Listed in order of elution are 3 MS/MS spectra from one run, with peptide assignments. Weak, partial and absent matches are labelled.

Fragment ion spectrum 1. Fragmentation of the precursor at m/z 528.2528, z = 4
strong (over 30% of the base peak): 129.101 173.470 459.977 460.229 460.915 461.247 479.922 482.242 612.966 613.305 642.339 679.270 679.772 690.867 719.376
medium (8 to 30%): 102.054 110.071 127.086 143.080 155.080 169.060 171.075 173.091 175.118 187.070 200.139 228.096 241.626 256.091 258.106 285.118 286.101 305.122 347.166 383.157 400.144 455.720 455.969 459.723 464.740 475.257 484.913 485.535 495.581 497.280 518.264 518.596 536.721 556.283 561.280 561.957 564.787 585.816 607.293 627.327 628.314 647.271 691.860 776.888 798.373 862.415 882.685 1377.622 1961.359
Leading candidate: EGSP(ox)GNDGPP(ox)GRP(ox)GAAGLKGDR
Match confidence: 75%
Next best: anything else 25%
Fragment matches: y1+ (175.118), y3+ (347.166), y4+ (475.257), y12++ (585.816), y13++ (642.339), y14++ (690.867), y14+++ (460.915), y15++ (719.376), y15+++ (479.922), y16++ (776.888), y16+++ (518.264), y17+++ (556.283), y18++ (862.415), y19+++ (612.966), y19++++ (459.977), b2+ (187.070), b2-H2O+ (169.060), b3-H2O+ (256.091), a1+ (102.054), internal GSP(ox) (258.106), internal P(ox)GN (285.118), internal DGPP(ox) (383.157), internal P(ox)GND (400.144), y19++++ M+1 (460.229), y14+++ M+1 (461.247), y16+++ M+1 (518.596), y19+++ M+1 (613.305)

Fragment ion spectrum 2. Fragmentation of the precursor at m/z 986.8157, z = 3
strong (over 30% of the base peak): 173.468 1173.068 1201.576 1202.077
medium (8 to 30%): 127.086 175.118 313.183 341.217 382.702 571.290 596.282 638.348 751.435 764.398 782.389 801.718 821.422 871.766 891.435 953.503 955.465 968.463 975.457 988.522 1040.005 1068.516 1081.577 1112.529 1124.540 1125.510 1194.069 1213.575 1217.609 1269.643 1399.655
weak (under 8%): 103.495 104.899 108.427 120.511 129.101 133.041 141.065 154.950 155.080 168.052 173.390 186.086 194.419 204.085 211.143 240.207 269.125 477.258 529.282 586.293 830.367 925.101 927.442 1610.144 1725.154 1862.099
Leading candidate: GMTGPIGPP(ox)GPAGAP(ox)GDKGETGAP(ox)GLVGPNGAR
Match confidence: 35%
Next best: anything else 65%
Fragment matches: y1+ (175.118), y6+ (571.290), y10+ (953.503), y10++ (477.258), y19++ (891.435), y21++ (955.465), y25++ (1124.540), y26++ (1173.068), y27++ (1201.576), b7-H2O+ (596.282), internal GPN (269.125), y27++ M+1 (1202.077)

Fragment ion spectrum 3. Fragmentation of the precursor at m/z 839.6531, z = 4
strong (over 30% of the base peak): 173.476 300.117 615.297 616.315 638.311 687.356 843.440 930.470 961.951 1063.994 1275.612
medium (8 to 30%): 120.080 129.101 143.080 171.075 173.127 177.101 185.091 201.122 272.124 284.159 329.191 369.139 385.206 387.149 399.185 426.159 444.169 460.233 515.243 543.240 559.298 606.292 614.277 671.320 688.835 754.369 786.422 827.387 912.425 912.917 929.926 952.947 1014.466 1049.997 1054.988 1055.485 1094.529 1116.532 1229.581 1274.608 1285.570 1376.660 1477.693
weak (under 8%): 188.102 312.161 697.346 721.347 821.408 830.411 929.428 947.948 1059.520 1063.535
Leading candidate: GFP(ox)GLDGAKGDTGP(ox)AGP(ox)KGEP(ox)GVP(ox)GESGVAGVMGPR
Match confidence: 30%
Next best: anything else 70%
Fragment matches: y3+ (329.191), y4+ (460.233), y5+ (559.298), y6+ (616.315), y7+ (687.356), y8+ (786.422), y9+ (843.440), y10+ (930.470), y11+ (1059.520), y12+ (1116.532), y13+ (1229.581), y13++ (615.297), b20++ (929.428), b22++ (1014.466), b23++ (1063.994), b28++ (1285.570), y3-NH3+ (312.161), y8-NH3++ (385.206), y13-H2O++ (606.292), b18-H2O++ (827.387), b23-H2O++ (1054.988), b23-NH3++ (1055.485), a2+ (177.101), internal P(ox)G-CO (143.080), internal P(ox)G (171.075), internal P(ox)A (185.091), internal TGP(ox) (272.124), internal P(ox)GL (284.159), internal GEP(ox) (300.117), internal DTGP(ox) (387.149), internal P(ox)GLD (399.185), internal P(ox)GESG (444.169), internal P(ox)GESGV (543.240), immonium F (120.080), b20++ M+1 (929.926)

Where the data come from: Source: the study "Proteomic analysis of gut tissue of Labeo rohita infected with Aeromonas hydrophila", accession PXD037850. This one is from Labeo rohita. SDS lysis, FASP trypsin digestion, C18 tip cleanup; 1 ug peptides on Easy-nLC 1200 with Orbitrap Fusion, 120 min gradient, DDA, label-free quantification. Sample conditions: material: intestine tissue; treatment: vehicle (PBS injection); time: 48 hours post infection. Cleaved with trypsin. Instrument used: Orbitrap Fusion. Fragmentation used: HCD.